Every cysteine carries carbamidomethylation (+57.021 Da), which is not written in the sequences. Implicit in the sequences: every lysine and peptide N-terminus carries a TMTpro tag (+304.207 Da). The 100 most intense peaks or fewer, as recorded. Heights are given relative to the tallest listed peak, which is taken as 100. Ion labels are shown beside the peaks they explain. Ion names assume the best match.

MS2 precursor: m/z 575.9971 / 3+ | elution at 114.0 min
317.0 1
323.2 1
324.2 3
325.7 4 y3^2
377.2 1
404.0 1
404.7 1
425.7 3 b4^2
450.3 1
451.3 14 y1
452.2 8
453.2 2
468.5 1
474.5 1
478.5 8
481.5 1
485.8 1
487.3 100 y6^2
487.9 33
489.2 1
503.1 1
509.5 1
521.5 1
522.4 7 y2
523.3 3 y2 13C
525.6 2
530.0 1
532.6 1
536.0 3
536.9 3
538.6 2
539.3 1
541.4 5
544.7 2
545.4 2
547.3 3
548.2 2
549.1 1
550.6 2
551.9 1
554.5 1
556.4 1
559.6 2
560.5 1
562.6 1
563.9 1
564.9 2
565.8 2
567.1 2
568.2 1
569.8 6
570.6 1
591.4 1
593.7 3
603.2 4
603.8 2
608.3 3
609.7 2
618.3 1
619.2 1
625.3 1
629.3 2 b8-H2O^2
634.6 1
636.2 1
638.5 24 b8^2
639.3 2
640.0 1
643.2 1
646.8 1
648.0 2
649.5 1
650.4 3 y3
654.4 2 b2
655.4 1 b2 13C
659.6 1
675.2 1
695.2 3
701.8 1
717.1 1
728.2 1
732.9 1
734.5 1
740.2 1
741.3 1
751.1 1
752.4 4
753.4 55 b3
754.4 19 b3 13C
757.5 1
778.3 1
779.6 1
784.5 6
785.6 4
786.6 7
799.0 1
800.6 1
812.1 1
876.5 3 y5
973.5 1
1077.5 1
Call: WYVPPEQAK
Confidence in the match: 0.99
PTMs: only the fixed ones; Elemental formula: C70[13C]14H126N14[15N]4O20; Precursor mass error: -3.0 ppm; Intensity explained: 56%; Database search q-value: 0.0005; Taxon: Homo sapiens; Stretches of unproven order: W1-Y2, P5-E6

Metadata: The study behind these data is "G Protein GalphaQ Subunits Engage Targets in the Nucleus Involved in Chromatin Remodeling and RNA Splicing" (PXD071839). The sample was obtained from Homo sapiens. Conditions of this sample: strain: HEK293A; material: cells; extract: streptavidin pulldown of biotinylated proteins; multiplexed conditions: Galphaq(Q209L)-TurboID, Galphaq(wild type)-TurboID, TurboID-CaaX control. Protease used: trypsin. Spectra were recorded on Orbitrap Fusion using CID fragmentation. Expect fragment mass errors of up to 0.5 m/z.